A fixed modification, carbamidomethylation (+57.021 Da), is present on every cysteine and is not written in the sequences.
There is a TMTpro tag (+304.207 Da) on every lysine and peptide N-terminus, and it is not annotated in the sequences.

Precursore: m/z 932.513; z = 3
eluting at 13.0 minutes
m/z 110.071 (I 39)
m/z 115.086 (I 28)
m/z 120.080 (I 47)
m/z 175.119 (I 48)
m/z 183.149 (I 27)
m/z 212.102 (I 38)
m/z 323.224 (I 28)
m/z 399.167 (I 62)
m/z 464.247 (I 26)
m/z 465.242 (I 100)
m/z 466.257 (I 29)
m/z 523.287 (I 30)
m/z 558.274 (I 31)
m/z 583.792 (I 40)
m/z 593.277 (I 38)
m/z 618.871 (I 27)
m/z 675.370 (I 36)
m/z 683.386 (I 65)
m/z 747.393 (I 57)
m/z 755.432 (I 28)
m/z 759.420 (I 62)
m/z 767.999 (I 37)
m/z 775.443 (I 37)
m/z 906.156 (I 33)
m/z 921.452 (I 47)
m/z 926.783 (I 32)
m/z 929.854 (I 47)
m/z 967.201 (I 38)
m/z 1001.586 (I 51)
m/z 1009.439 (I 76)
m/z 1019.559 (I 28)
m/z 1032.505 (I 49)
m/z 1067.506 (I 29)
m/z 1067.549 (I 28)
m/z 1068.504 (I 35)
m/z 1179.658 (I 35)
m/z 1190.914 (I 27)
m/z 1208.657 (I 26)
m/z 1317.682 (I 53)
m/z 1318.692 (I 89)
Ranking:
1. CPIKEEIAITSGEWEVLGR, high, 99%
Chemical formula: C112[13C]14H205N27[15N]4O37S | Intensity explained: 30% | Cleavages seen: 9 of 18 | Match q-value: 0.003 | Order taken from the database: P2-I3, K4-E5, I9-T10, S11-E13, W14-G18
Annotation: 175.119 y1, 465.242 b1, 558.274 y10-H2O 2+, 618.871 b5 2+, 675.370 b3, 683.386 b6 2+, 759.420 y6, 775.443 b8 2+, 1032.505 y9, 1317.682 y12

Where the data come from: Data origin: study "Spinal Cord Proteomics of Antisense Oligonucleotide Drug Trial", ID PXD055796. In terms of species, the sample is from Homo sapiens. Recorded for this sample: run type: fraction series; material: spinal cord tissue; extract: high-pH reversed-phase peptide fraction; fraction: 86. Enzyme: trypsin. Note that the data were acquired on Orbitrap Astral with HCD fragmentation.